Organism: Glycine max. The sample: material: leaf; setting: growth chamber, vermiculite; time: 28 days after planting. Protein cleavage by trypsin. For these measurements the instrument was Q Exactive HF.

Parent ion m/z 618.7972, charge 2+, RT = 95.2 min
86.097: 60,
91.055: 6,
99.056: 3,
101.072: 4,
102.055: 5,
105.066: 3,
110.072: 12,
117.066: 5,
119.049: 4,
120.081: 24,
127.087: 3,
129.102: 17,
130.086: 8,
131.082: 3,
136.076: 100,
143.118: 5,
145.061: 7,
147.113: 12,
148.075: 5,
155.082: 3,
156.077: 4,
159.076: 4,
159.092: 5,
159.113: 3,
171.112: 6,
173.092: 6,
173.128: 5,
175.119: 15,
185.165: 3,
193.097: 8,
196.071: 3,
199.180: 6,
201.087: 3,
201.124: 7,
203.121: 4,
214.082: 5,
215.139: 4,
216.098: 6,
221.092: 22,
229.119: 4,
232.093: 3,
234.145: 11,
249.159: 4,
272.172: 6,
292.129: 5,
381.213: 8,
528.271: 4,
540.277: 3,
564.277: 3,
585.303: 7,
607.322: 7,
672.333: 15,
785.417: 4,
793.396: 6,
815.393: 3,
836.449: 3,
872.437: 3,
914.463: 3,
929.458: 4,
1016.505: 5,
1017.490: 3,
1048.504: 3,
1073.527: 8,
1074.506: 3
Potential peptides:
1. YGSGSISGFFSK (firm, 99%)
Modifications: none
Molecular formula: C57H81N13O18
Precursor error: -1.9 ppm
Explained intensity: 65%
Order taken from the database: S3-S5, G8-F9
Peaks accounted for:
| m/z | ion |
|---|---|
| 136.076 | Y immonium |
| 86.097 | L/I immonium |
| 120.081 | F immonium |
| 221.092 | b2 |
| 129.102 | y1-H2O |
| 672.333 | y6 |
| 147.113 | y1 |
| 234.145 | y2 |
| 193.097 | a2 |
| 1073.527 | y11 |
| 381.213 | y3 |
| 130.086 | y1-NH3 |
| 145.061 | internal GS |
| 585.303 | y5 |
| 201.124 | internal SI |
| 214.082 | internal SGS-H2O |
| 292.129 | internal SGF |
| 1016.505 | y10 |
| 117.066 | internal GS-CO |
| 173.128 | internal SI-CO |
| 785.417 | y7 |
| 232.093 | internal SGS |